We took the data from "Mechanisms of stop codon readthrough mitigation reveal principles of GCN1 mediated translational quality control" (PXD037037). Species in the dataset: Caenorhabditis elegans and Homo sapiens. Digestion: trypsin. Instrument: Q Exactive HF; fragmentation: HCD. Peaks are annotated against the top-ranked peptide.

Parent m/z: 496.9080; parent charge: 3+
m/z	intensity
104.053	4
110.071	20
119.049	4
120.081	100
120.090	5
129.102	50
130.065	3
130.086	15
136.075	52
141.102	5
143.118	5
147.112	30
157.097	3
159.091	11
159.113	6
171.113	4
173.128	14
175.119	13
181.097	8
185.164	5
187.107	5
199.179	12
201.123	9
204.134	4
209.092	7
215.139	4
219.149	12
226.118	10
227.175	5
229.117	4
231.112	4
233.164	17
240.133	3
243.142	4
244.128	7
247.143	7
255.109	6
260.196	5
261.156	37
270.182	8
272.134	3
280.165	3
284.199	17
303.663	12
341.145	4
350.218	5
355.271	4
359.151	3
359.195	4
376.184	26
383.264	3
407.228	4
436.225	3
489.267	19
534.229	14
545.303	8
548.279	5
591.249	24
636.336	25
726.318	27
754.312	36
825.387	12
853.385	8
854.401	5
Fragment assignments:
| m/z | ion |
|---|---|
| 120.081 | imm F |
| 136.075 | imm Y |
| 129.102 | y(1)-H2O |
| 261.156 | y(2) |
| 754.312 | b(6) |
| 147.112 | y(1) |
| 726.318 | a(6) |
| 376.184 | y(3) |
| 636.336 | y(5) |
| 591.249 | b(5) |
| 489.267 | y(4) |
| 130.086 | y(1)-NH3 |
| 534.229 | b(4) |
| 219.149 | internal VF-CO |
| 825.387 | a(7) |
| 201.123 | internal LD-CO |
| 853.385 | b(7) |
| 244.128 | y(2)-NH3 |
| 247.143 | internal VF |
| 255.109 | b(2)-NH3 |
| 359.195 | y(6)-H2O^2 |
| 229.117 | internal LD |
| 272.134 | b(2) |
| 359.151 | y(3)-NH3 |
Call: DRFDGYVFLDNK (0.99)
Modified residues: none; Monoisotopic mass: 1487.7045 Da; Error: -1.6 ppm; Bond coverage: 9 of 11; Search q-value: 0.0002; Protein match: Regulator of nonsense transcripts 3B (UPF3B, Q9BZI7); Residues: 112-123; Protein's organism: Homo sapiens; Observed mass: 1487.702 Da; Residues the ladder does not order: D1-R2, F3-D4